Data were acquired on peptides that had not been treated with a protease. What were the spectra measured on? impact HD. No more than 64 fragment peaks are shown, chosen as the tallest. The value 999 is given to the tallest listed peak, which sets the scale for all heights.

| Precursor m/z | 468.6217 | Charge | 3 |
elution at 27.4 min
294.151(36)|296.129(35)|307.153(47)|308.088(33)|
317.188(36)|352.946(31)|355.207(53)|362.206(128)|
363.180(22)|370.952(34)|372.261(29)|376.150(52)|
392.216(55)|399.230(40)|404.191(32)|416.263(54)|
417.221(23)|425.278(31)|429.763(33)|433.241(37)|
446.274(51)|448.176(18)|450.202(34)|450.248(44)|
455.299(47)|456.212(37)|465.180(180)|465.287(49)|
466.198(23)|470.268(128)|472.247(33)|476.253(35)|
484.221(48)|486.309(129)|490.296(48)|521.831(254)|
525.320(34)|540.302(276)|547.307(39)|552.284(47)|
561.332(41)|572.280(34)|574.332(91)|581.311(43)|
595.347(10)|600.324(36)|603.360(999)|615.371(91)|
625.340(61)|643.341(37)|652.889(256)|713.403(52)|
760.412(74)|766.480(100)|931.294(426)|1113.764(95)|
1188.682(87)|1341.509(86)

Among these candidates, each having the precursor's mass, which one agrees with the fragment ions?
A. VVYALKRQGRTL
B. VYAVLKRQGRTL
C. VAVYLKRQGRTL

Choose A, VVYALKRQGRTL. Per candidate, the matched b and y ions number 9 for A, 6 for B and 6 for C.

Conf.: firm
Fragment annotation: y4 (446.27) | y5 (574.33) | y7 2+ (429.76) | y8 2+ (486.31) | y9 2+ (521.83) | y10 2+ (603.36) | y11 2+ (652.89) | b3 (362.21) | b4 (433.24) | y6-NH3 (713.40) | y10-NH3 (1188.68)